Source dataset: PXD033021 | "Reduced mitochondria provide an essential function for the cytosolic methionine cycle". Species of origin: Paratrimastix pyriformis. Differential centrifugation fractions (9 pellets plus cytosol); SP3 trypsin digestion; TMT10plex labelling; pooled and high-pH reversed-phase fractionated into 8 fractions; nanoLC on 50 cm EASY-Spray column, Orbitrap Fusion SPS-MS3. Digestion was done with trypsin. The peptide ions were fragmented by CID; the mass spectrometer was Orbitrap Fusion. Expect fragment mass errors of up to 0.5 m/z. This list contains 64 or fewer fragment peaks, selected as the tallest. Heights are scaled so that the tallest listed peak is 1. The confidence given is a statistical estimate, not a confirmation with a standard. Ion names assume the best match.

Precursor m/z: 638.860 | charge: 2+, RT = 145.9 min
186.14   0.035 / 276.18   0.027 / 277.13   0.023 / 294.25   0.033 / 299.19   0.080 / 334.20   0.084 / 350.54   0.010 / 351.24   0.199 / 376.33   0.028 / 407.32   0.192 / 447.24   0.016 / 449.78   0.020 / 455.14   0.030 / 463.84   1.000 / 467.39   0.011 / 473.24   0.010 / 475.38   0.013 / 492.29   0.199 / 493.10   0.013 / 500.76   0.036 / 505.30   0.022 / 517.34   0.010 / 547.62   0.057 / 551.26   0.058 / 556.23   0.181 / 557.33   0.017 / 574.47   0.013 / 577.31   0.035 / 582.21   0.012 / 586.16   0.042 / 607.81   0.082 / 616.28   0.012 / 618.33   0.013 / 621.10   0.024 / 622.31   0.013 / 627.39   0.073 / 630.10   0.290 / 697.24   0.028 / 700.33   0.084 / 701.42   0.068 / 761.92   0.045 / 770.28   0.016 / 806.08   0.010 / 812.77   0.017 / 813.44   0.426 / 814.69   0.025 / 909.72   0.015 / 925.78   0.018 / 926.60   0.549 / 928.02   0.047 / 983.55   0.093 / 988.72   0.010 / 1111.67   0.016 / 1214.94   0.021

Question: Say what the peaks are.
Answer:
* 294.25 = y2
* 351.24 = y3
* 577.31 = y5
* 586.16 = b4
* 700.33 = b5
* 813.44 = b6
* 926.60 = b7
* 983.55 = b8
* 276.18 = y2-18
* 334.20 = y3-17
* 455.14 = b3-18
* 630.10 = precursor-18^2+

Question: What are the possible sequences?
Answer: [+229.1629]-GADLNLIGQF (99%)